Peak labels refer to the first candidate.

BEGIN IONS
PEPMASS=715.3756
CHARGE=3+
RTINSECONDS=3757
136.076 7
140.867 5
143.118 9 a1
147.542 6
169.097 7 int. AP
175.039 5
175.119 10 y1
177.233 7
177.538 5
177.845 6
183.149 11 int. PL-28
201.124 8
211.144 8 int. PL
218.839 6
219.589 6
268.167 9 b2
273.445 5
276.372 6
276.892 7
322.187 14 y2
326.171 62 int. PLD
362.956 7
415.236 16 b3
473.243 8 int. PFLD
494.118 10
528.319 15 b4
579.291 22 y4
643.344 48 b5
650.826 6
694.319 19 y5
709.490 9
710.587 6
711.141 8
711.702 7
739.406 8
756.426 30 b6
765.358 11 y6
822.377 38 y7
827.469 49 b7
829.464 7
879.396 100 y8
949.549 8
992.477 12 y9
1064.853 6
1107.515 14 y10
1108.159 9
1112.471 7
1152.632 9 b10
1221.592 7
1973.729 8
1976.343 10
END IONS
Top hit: [Carbamidomethyl]-LPFLDIAPLDIGGADQEFR (prob. 70%)

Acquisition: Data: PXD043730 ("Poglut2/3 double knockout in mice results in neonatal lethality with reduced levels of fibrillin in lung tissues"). Material from Mus musculus was analysed. The digesting enzyme was trypsin. Acquisition details: instrument Q Exactive, fragmentation HCD.